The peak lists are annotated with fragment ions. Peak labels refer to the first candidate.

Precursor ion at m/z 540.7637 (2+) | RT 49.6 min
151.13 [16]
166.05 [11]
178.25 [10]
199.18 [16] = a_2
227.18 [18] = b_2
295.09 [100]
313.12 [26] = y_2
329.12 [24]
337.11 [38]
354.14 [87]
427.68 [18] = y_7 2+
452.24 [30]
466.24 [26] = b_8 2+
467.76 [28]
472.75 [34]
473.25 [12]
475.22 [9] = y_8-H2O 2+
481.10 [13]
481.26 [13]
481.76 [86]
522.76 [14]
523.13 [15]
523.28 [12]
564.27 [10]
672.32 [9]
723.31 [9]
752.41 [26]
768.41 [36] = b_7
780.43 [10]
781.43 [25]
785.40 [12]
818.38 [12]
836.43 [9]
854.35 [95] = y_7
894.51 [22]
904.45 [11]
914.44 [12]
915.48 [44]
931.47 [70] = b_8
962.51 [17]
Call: ILM[Oxidation]GHSLYM - 0.65; alternatively ILMGHSLYM[Oxidation] - 0.25
The site of the modification is ambiguous.

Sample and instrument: The sample is from Homo sapiens. Immunopeptidome study searching for HLA class I ligands derived from upstream open reading frames (uORFs) in malignant and benign tissues to find tumor-associated antigens. This deposit holds only benign CD34-enriched hematopoietic progenitor cells from five donors, each measured in 3 to 5 technical replicate injections. Sample details: material: CD34-enriched hematopoietic progenitor cells from mobilized blood; clinical group: benign (no hematological malignancy); extract: HLA class I peptides (W6/32 immunoaffinity); method: nano-LC-MS/MS, Orbitrap Fusion Lumos, CID, positive. No enzymatic digestion preceded the measurement of these peptides. Frag. method: CID.